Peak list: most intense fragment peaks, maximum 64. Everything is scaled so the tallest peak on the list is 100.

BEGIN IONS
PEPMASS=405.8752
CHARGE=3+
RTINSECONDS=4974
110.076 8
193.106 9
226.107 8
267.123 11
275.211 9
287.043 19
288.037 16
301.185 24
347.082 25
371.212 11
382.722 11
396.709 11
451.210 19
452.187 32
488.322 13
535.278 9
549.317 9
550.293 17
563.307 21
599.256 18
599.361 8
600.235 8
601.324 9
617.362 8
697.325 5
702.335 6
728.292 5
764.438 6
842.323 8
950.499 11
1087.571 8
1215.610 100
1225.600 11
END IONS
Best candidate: [Carbamidomethyl]-AHADFENVKK
Conf.: 85%
Theoretical neutral mass: 1214.6044 Da
Mass error: -0.5 ppm
Cleavages seen: 6 of 9
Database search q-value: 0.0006
Source protein: Protein GrpE (grpE, A0A238GTK1)
Organism: Helicobacter pylori
Neutral mass: 1214.604 Da
Fragment annotation:
275.211 → y2
382.722 → y6++
452.187 → b4
488.322 → y4
535.278 → y9-H2O++
599.256 → b5
599.361 → y5-H2O
617.362 → y5
728.292 → b6
764.438 → y6
950.499 → y8
1087.571 → y9
1215.610 → precursor

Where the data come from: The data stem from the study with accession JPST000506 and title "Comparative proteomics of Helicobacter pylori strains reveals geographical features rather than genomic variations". Sample conditions: organism: Helicobacter pylori. Protease for the digest: trypsin.